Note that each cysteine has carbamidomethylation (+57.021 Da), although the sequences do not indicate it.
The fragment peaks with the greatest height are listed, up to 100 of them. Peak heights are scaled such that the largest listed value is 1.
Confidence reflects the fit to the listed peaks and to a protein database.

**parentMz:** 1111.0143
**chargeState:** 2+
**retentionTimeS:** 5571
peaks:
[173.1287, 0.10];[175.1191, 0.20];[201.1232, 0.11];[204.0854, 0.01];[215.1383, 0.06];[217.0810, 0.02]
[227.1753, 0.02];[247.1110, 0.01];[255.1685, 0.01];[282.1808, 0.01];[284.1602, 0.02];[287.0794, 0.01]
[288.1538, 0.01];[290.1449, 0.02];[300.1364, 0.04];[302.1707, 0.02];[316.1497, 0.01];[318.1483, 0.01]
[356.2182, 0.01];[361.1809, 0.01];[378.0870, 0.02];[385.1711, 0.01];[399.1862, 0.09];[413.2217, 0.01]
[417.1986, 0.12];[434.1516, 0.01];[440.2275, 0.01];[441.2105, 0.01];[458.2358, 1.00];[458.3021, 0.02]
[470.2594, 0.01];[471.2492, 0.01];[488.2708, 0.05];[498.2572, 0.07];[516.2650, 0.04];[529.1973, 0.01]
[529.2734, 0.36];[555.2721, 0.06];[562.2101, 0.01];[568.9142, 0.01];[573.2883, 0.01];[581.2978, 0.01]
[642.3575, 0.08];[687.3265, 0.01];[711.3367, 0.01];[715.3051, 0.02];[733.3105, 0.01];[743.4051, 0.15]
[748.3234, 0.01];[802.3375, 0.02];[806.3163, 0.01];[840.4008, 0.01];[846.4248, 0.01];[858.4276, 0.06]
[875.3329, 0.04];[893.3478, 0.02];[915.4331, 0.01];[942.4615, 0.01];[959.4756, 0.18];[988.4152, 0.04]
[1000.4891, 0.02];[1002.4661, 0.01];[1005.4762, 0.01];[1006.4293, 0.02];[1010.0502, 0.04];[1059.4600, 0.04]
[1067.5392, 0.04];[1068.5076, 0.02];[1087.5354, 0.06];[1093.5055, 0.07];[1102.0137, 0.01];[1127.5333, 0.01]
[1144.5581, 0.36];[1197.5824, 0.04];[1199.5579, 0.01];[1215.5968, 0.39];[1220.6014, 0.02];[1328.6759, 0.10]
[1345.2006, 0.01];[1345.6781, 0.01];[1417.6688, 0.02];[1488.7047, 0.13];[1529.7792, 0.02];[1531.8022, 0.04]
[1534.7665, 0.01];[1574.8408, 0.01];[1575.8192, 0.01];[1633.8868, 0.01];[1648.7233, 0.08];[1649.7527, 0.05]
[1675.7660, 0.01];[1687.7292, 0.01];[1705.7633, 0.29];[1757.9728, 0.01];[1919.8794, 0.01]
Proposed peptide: SLTDVGCCIAGQTDTLAPADR (99%)
Mods: only the fixed ones; Formula: C89H149N27O35S2; Calculated mass: 2220.0151 Da; Matched intensity: 84%; Backbone bonds with an ion: 19 of 20; Precursor neutral mass: 2220.014 Da
Explained peaks: 173.1287 -> a2+, 175.1191 -> y1+, 201.1232 -> b2+, 215.1383 -> internal-LT, 217.0810 -> internal-TD, 282.1808 -> internal-LAP, 284.1602 -> b3-H2O+, 290.1449 -> y2+, 302.1707 -> b3+, 316.1497 -> internal-TDV, 361.1809 -> y3+, 378.0870 -> internal-GCC, 399.1862 -> b4-H2O+, 417.1986 -> b4+, 434.1516 -> internal-CCI, 440.2275 -> y4-H2O+, 441.2105 -> y4-NH3+, 458.2358 -> y4+, 488.2708 -> a5+, 498.2572 -> b5-H2O+, 516.2650 -> b5+, 529.2734 -> y5+, 555.2721 -> b6-H2O+, 573.2883 -> b6+, 642.3575 -> y6+, 715.3051 -> b7-H2O+, 733.3105 -> b7+, 743.4051 -> y7+, 858.4276 -> y8+, 875.3329 -> b8-H2O+, 893.3478 -> b8+, 942.4615 -> y9-NH3+, 959.4756 -> y9+, 988.4152 -> b9-H2O+, 1006.4293 -> b9+, 1059.4600 -> b10-H2O+, 1087.5354 -> y10+, 1102.0137 -> parent-H2O++, 1127.5333 -> y11-NH3+, 1144.5581 -> y11+, 1197.5824 -> y12-H2O+, 1215.5968 -> y12+, 1328.6759 -> y13+, 1488.7047 -> y14+, 1648.7233 -> y15+, 1687.7292 -> y16-H2O+, 1705.7633 -> y16+, 1919.8794 -> y18+

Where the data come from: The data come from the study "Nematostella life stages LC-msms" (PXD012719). The sample under study is from Nematostella vectensis. Protein cleavage by trypsin. Fragment spectra were generated by HCD and measured on Q Exactive.